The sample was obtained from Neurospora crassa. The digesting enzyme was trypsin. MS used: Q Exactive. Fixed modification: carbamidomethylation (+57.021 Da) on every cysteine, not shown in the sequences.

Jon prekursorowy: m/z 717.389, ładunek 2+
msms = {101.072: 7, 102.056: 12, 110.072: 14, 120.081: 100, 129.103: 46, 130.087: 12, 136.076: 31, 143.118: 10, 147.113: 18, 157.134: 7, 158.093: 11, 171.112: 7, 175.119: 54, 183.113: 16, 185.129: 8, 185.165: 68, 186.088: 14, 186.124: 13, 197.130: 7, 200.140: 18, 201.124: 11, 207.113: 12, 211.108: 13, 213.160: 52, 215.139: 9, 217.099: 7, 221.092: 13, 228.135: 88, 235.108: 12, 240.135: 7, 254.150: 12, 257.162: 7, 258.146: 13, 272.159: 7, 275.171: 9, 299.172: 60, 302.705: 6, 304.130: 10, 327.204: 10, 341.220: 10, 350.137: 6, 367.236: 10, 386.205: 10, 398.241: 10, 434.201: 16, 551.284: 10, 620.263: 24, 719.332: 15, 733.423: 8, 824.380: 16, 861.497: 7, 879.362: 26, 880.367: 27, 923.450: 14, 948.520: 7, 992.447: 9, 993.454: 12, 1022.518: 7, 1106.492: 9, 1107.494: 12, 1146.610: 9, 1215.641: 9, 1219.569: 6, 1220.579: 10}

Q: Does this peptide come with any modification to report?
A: None to report.

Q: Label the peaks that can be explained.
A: {"y1 +K": 147.11, "y2 +Q": 275.17, "y4 +FE": 551.28, "y7 +GTD": 824.38, "y8 +V": 923.45, "y9 +V": 1022.52, "b2 +LN": 228.14, "b3 +A": 299.17, "y1-H2O": 129.10, "y1-NH3": 130.09, "y2-H2O": 257.16, "y2-NH3": 258.15, "y3-H2O": 386.21, "b2-NH3": 211.11, "a2": 200.14, "int(NALV)": 398.24, "Q immonium": 101.07, "E immonium": 102.06, "F immonium": 120.08}

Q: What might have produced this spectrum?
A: LNALVVGTDFEQK
Assignment confidence: 99%
Alternatives: none

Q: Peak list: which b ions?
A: b2 and b3.